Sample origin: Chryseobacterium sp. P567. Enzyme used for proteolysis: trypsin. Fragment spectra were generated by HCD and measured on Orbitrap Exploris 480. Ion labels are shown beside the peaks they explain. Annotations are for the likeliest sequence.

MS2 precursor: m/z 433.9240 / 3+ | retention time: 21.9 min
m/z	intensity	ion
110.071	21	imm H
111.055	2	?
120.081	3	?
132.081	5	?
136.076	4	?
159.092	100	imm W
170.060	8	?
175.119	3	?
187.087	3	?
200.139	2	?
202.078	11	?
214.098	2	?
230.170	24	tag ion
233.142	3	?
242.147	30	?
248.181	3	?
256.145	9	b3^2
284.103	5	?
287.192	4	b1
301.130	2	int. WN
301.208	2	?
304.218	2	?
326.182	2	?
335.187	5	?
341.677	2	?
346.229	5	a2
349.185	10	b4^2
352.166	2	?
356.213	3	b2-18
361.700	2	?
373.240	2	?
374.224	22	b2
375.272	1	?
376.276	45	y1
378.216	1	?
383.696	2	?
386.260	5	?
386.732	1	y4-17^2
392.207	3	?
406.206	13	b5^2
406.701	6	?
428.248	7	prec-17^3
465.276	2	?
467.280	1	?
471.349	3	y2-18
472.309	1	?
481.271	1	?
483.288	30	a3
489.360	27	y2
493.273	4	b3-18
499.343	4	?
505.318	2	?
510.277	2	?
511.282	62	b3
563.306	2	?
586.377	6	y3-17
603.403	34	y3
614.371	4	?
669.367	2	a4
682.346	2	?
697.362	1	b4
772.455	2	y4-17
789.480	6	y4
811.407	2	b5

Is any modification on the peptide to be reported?
Yes, it bears a TMT 6/10/11-plex tag on the N-terminus and a TMT 6/10/11-plex tag on K7.

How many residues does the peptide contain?
Peptide length = 7 residues.

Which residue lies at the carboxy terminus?
Residue: lysine (K).

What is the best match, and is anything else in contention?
{"(tmt)-GSHWNIK(tmt)": "confident"}

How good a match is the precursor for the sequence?
The deviation from the calculated m/z of 433.9240 is +0.1 ppm.

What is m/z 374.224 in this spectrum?
m/z 374.224 is identified as b2, representing the first 2 residues (GS), charge 1+.

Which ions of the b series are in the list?
b1, b2, b3, b4 and b5.

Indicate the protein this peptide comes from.
DNA starvation/stationary phase protection protein (EG352_17110, A0A1Z3W7A2, Chryseobacterium indologenes), residues 37 to 43 (shared; other genes: 3).